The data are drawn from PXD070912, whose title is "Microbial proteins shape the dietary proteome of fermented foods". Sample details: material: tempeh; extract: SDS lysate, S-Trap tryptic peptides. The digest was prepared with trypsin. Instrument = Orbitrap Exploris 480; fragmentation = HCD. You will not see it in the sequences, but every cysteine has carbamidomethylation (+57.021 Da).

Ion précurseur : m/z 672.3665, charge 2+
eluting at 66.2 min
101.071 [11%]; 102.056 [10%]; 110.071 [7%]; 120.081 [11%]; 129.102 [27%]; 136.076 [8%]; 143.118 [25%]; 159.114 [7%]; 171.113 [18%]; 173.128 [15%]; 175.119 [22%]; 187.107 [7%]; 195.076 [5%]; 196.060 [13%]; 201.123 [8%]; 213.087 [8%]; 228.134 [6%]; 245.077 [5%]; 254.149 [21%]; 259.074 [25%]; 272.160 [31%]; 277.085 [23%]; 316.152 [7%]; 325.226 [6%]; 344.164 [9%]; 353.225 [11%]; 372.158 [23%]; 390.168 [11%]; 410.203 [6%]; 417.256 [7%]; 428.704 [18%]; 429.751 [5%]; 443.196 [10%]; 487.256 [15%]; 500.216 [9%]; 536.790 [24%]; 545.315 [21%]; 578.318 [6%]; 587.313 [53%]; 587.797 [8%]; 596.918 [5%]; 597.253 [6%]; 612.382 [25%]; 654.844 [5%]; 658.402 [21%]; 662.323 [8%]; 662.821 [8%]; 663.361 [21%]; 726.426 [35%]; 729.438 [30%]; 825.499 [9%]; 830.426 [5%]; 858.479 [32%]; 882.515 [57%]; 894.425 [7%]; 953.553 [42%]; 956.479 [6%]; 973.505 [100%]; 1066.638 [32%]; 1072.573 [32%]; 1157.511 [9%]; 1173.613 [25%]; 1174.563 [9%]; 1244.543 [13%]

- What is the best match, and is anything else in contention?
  {"GLTVDEAIQNKR": 0.99}

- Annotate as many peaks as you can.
  101.071 → Q immonium
102.056 → E immonium
143.118 → a2
171.113 → b2
173.128 → TV-CO internal
175.119 → y1
201.123 → TV internal
245.077 → DE internal
254.149 → b3-H2O
272.160 → b3
316.152 → TVD internal
417.256 → y3
487.256 → y8^2
536.790 → y9^2
545.315 → y4
587.313 → y10^2
658.402 → y5
663.361 → prec-H2O^2
729.438 → y6
858.479 → y7
956.479 → y8-NH3
973.505 → y8
1072.573 → y9
1173.613 → y10

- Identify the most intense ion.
  m/z 973.505: y8, the last 8 residues (DEAIQNKR), charge 1+.